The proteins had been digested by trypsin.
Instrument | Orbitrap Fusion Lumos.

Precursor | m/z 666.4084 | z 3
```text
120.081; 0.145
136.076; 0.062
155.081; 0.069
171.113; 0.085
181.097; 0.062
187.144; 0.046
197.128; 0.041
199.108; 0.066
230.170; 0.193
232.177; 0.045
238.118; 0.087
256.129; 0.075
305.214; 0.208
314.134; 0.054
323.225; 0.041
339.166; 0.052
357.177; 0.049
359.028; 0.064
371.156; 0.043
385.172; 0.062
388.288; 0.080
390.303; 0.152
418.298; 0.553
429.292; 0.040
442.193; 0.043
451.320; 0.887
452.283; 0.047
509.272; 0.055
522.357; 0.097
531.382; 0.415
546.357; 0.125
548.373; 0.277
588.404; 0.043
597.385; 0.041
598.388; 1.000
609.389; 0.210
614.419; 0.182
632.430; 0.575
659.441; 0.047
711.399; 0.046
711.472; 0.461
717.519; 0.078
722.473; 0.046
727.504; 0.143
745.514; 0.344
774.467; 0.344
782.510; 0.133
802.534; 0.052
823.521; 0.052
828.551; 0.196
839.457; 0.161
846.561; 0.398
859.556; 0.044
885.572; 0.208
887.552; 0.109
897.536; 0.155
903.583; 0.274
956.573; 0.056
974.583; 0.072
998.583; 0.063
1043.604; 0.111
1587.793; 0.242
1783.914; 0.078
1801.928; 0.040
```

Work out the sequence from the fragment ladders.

Given a precursor m/z of 666.4084 and a charge of 3+, the neutral mass equals 1996.203 Da.

Beginning at water plus a proton (19.018), read the y ions from the C-terminus:
y1 451.320: +432.302 = K(+304.21)
y2 522.357: +71.037 = A
y3 609.389: +87.032 = S
y4 722.473: +113.084 = L/I
y5 823.521: +101.048 = T
Last y ion to MH+: 1173.69 = a gap (residues unknown)

b ladder from the N-terminus, baseline proton = 1.007:
b1 418.298: +417.291 = L/I with the terminal +304.21
b2 546.357: +128.059 = Q
b3 659.441: +113.084 = L/I
b4 774.467: +115.026 = D
b5 887.552: +113.085 = L/I
b6 974.583: +87.031 = S

b 974.583 plus y 823.521 differs from the neutral mass plus two protons by 200.11 = tentatively L/I + S, or T + V, order unknown

Combined: [TMTpro]-LQLDLS{200.11}TLSAK[TMTpro]. These steps give only the mass of each gap. Read L as L or I.

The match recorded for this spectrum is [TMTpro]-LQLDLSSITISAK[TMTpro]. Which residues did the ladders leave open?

SI accounts for the 200.11 gap (calc. 200.116).
Calculated mass 1996.207 Da; observed 1996.203 Da.

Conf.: confident, 99%
Assignments: whole tag at 305.214; QLD internal at 357.177; a1 at 390.303; b1 at 418.298; y1 at 451.320; y2 at 522.357; b2 at 546.357; y3 at 609.389; b3 at 659.441; y4 at 722.473; b4 at 774.467; y5 at 823.521; a5 at 859.556; b5 at 887.552; b6-H2O at 956.573; b6 at 974.583; b7-H2O at 1043.604
Likely interfering peptide: [TMTpro]-IITLTGPTNAIFK[TMTpro], 3+, precursor 666.41. Ions: b2 at 531.382; y2 at 598.388; b3 at 632.430; y3 at 711.472; b4 at 745.514; y4 at 782.510; b5 at 846.561; b6 at 903.583